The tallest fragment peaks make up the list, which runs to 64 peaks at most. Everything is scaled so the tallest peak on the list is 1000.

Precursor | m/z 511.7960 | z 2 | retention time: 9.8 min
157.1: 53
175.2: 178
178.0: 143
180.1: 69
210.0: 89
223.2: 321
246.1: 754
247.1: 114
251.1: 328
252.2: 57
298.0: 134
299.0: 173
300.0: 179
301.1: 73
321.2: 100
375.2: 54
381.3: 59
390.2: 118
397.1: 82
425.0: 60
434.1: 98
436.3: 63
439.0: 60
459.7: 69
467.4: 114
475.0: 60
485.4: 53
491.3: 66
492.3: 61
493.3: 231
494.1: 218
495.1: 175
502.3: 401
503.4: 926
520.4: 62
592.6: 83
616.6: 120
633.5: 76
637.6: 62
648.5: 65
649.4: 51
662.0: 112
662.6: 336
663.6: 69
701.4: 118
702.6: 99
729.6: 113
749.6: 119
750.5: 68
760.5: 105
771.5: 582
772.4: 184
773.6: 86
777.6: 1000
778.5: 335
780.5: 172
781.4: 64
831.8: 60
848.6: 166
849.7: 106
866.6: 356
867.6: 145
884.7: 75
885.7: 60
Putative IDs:
1. RHLLQEAR: confident
Modified residues: none
Formula: C43H75N17O12
Theoretical neutral mass: 1021.5781 Da
Bond coverage: 6 of 7
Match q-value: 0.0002
From protein: Protein transport protein Sec16A (SEC16A, O15027)
Location: 2014-2021
Taxon: Homo sapiens
Order not shown by the fragments: none
Peak identities:
y1 175.2
y2 246.1
y3 375.2
y6 729.6
y7 866.6
y7^2 434.1
b4 520.4
b5 648.5
b6 777.6
b7 848.6
y4-18 485.4
b6-17 760.5
b6 13C 778.5
b7 13C 849.7
y7 13C 867.6

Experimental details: The sample material stems from Homo sapiens. Conditions of this sample: extract: FLAG immunoprecipitate. Proteolysis: trypsin. Run on LTQ Orbitrap XL. Fragments were measured at unit resolution, so match them within 0.5 m/z.